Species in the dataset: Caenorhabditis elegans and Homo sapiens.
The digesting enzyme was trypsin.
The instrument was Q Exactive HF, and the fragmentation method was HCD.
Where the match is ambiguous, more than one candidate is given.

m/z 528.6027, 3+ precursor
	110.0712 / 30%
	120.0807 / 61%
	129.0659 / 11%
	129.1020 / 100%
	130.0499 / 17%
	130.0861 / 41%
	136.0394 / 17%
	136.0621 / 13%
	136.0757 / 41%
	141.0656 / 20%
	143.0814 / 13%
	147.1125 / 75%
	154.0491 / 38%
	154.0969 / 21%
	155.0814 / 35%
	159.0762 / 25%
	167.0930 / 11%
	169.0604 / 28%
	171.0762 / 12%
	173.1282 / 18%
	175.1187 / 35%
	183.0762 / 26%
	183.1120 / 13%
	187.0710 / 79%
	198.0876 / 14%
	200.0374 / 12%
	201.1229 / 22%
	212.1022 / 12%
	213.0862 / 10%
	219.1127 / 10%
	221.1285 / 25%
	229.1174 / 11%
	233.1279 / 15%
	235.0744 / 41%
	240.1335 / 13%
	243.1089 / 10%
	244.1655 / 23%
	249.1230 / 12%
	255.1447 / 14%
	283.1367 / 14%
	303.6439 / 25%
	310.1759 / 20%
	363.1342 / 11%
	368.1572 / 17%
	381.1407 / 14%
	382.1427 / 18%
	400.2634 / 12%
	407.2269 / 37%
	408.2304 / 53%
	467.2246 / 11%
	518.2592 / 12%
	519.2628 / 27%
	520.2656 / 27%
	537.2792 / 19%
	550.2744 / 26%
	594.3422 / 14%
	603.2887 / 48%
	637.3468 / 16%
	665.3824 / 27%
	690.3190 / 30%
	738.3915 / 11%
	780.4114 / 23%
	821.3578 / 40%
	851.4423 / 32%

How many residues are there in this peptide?
Residue count: 14.

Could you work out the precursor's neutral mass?
First m/z − 1.00728, then × 3: 1582.786 Da.

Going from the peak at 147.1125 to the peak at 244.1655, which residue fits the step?
The residue matching the gap of 97.0530 is proline (P), residue mass 97.0528.

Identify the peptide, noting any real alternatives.
QAGEVTFADAH(cam)RPK
Conf.: 90%
Close rivals: none

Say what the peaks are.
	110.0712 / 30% H immonium
	120.0807 / 61% F immonium
	129.0659 / 11% n/a
	129.1020 / 100% y1-H2O
	130.0499 / 17% n/a
	130.0861 / 41% y1-NH3
	136.0394 / 17% n/a
	136.0621 / 13% n/a
	136.0757 / 41% n/a
	141.0656 / 20% n/a
	143.0814 / 13% n/a
	147.1125 / 75% y1
	154.0491 / 38% n/a
	154.0969 / 21% n/a
	155.0814 / 35% n/a
	159.0762 / 25% n/a
	167.0930 / 11% n/a
	169.0604 / 28% n/a
	171.0762 / 12% n/a
	173.1282 / 18% n/a
	175.1187 / 35% n/a
	183.0762 / 26% b2-NH3
	183.1120 / 13% n/a
	187.0710 / 79% n/a
	198.0876 / 14% n/a
	200.0374 / 12% n/a
	201.1229 / 22% n/a
	212.1022 / 12% n/a
	213.0862 / 10% n/a
	219.1127 / 10% n/a
	221.1285 / 25% n/a
	229.1174 / 11% n/a
	233.1279 / 15% n/a
	235.0744 / 41% n/a
	240.1335 / 13% n/a
	243.1089 / 10% n/a
	244.1655 / 23% y2
	249.1230 / 12% n/a
	255.1447 / 14% n/a
	283.1367 / 14% n/a
	303.6439 / 25% n/a
	310.1759 / 20% n/a
	363.1342 / 11% n/a
	368.1572 / 17% b4-H2O
	381.1407 / 14% n/a
	382.1427 / 18% n/a
	400.2634 / 12% y3
	407.2269 / 37% n/a
	408.2304 / 53% n/a
	467.2246 / 11% b5-H2O
	518.2592 / 12% n/a
	519.2628 / 27% n/a
	520.2656 / 27% n/a
	537.2792 / 19% n/a
	550.2744 / 26% n/a
	594.3422 / 14% y4
	603.2887 / 48% n/a
	637.3468 / 16% n/a
	665.3824 / 27% y5
	690.3190 / 30% n/a
	738.3915 / 11% n/a
	780.4114 / 23% y6
	821.3578 / 40% n/a
	851.4423 / 32% y7

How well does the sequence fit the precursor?
That is an error of +0.7 ppm, since the calculated m/z is 528.6023.